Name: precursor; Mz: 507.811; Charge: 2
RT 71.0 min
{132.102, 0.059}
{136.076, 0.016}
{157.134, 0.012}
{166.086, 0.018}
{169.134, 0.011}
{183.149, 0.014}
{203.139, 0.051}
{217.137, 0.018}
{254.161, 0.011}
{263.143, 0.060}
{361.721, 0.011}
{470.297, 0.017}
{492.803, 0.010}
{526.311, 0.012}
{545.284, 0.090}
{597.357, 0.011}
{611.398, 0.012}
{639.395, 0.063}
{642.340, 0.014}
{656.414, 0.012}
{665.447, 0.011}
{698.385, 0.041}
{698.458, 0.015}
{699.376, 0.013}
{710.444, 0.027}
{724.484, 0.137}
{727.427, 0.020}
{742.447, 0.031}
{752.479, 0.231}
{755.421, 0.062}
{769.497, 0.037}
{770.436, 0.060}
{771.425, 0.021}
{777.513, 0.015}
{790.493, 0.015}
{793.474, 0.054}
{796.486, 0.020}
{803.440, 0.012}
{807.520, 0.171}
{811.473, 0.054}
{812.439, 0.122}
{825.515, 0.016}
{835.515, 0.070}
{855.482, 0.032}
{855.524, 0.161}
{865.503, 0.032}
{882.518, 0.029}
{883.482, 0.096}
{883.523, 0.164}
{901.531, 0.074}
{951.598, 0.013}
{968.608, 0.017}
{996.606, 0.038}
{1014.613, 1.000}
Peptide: SPRKGLLML (favoured, 80%); or RQQLLLML (outside chance, 20%)
The fragments do not clearly separate these candidates.
Measured neutral mass: 1013.607 Da
Ions assigned for the leading candidate:
{132.102, 0.059} (y(1))
{136.076, 0.016} (?)
{157.134, 0.012} (?)
{166.086, 0.018} (?)
{169.134, 0.011} (?)
{183.149, 0.014} (?)
{203.139, 0.051} (?)
{217.137, 0.018} (?)
{254.161, 0.011} (?)
{263.143, 0.060} (y(2))
{361.721, 0.011} (?)
{470.297, 0.017} (?)
{492.803, 0.010} (?)
{526.311, 0.012} (b(5))
{545.284, 0.090} (?)
{597.357, 0.011} (?)
{611.398, 0.012} (a(6))
{639.395, 0.063} (b(6))
{642.340, 0.014} (?)
{656.414, 0.012} (?)
{665.447, 0.011} (?)
{698.385, 0.041} (?)
{698.458, 0.015} (?)
{699.376, 0.013} (?)
{710.444, 0.027} (?)
{724.484, 0.137} (a(7))
{727.427, 0.020} (?)
{742.447, 0.031} (?)
{752.479, 0.231} (b(7))
{755.421, 0.062} (?)
{769.497, 0.037} (?)
{770.436, 0.060} (?)
{771.425, 0.021} (?)
{777.513, 0.015} (?)
{790.493, 0.015} (?)
{793.474, 0.054} (?)
{796.486, 0.020} (?)
{803.440, 0.012} (?)
{807.520, 0.171} (?)
{811.473, 0.054} (?)
{812.439, 0.122} (?)
{825.515, 0.016} (?)
{835.515, 0.070} (?)
{855.482, 0.032} (?)
{855.524, 0.161} (a(8))
{865.503, 0.032} (b(8)-H2O)
{882.518, 0.029} (?)
{883.482, 0.096} (?)
{883.523, 0.164} (b(8))
{901.531, 0.074} (?)
{951.598, 0.013} (?)
{968.608, 0.017} (?)
{996.606, 0.038} (?)
{1014.613, 1.000} (precursor)

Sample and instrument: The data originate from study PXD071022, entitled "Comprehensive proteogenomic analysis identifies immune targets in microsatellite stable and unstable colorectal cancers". Organism of origin: Homo sapiens. Sample conditions: material: primary tumor tissue (colon); clinical group: colorectal adenocarcinoma; extract: HLA class I peptides (W6/32 immunoprecipitation). Which protease was used? None; the peptides were measured undigested. What were the spectra measured on? Orbitrap Ascend.